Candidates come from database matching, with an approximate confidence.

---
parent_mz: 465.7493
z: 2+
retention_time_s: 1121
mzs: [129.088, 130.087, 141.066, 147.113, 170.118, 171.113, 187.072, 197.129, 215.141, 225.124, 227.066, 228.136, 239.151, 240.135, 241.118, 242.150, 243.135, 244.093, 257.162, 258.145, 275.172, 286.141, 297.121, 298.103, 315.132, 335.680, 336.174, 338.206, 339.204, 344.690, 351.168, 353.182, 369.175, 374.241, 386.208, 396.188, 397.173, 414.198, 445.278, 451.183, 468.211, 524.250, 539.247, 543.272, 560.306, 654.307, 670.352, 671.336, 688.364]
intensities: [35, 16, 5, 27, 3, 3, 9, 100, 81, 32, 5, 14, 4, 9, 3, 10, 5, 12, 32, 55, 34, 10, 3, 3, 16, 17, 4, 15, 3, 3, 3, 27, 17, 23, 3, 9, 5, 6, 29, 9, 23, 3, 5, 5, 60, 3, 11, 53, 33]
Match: ELQDAVQK (high)
Elemental formula: C39H67N11O15
Monoisotopic mass: 929.4818 Da
Intensity explained: 73%
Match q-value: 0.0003
Protein match: Invasion associated locus B family protein (BruAb2_0649, Q577X4)
Species: Brucella abortus
Precursor neutral mass: 929.484 Da
Residues the ladder does not order: E1-L2
Peak annotations: y1-NH3 130.087 | y1 147.113 | AV internal 171.113 | DA internal 187.072 | a2 215.141 | b2-H2O 225.124 | VQ internal 228.136 | LQ internal 242.150 | b2 243.135 | QD internal 244.093 | y2-H2O 257.162 | y2-NH3 258.145 | y2 275.172 | DAV internal 286.141 | QDA internal 315.132 | y6-H2O++ 335.680 | y6-NH3++ 336.174 | y6++ 344.690 | b3-H2O 353.182 | y3 374.241 | QDAV internal 414.198 | y4 445.278 | b4-H2O 468.211 | b5-H2O 539.247 | y5 560.306 | y6-H2O 670.352 | y6-NH3 671.336 | y6 688.364

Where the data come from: Taxonomy: Brucella abortus. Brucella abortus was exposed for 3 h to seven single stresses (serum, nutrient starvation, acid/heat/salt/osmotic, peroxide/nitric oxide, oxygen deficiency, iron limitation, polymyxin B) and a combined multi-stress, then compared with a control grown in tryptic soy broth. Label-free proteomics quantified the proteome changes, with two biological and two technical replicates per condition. Digested with trypsin. Acquisition was done on Q Exactive.